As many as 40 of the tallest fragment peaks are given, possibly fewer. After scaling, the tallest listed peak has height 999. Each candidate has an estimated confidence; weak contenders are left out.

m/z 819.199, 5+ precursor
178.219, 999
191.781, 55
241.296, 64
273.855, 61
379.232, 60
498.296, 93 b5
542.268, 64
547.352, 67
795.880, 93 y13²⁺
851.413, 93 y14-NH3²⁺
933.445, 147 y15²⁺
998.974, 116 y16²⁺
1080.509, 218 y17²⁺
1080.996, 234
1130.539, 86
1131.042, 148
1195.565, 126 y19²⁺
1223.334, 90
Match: VDIVAINDPFIDLNYMVYMFQYDSTHGK[GG]FHGTVK
Chance of being right: 40%
Other possibilities: VDIVAINDPFIDLNYMVYMFQYDSTHGKFHGTVK[GG], probability 20%
Same sequence; the site is what is uncertain.
Neutral mass: 4090.959 Da

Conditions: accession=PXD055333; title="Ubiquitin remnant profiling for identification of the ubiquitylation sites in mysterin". The sample derives from Homo sapiens. Conditions of this sample: strain: HEK293T; material: cells; genotype: mysterin RING finger and RZ finger mutant (H4014N/H4509A) overexpression; extract: K-ε-GG ubiquitin remnant peptide enrichment. Proteins were digested with trypsin. The instrument in this experiment was Orbitrap Fusion Lumos; ions were fragmented by HCD.